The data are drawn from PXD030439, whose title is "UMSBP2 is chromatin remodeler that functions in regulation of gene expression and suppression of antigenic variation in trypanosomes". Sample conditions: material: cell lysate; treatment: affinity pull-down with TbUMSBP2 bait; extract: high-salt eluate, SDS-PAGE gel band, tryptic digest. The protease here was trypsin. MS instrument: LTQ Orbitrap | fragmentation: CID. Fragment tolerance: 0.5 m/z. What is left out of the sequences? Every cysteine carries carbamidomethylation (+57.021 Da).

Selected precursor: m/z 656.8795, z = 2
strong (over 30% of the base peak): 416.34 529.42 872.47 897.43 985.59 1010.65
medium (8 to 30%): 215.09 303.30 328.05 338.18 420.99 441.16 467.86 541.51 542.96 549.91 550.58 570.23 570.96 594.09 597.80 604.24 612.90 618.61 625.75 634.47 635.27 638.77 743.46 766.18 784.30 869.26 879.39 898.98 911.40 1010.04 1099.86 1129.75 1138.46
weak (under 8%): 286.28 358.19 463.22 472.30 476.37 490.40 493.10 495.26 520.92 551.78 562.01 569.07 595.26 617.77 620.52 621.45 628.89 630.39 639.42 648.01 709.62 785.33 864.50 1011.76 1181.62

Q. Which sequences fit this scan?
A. DVLLEDVLLQR
How sure: 99%

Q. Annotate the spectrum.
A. 303.30: y2 | 416.34: y3 | 529.42: y4 | 743.46: y6 | 872.47: y7 | 985.59: y8 | 549.91: y9(2+) | 215.09: b2 | 328.05: b3 | 441.16: b4 | 570.23: b5 | 784.30: b7 | 897.43: b8 | 1010.65: b9 | 1138.46: b10 | 286.28: y2-17 | 879.39: b8-18 | 648.01: p-18(2+) | 785.33: b7+i | 1011.76: b9+i

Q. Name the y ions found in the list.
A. y2, y3, y4, y6, y7, y8 and y9.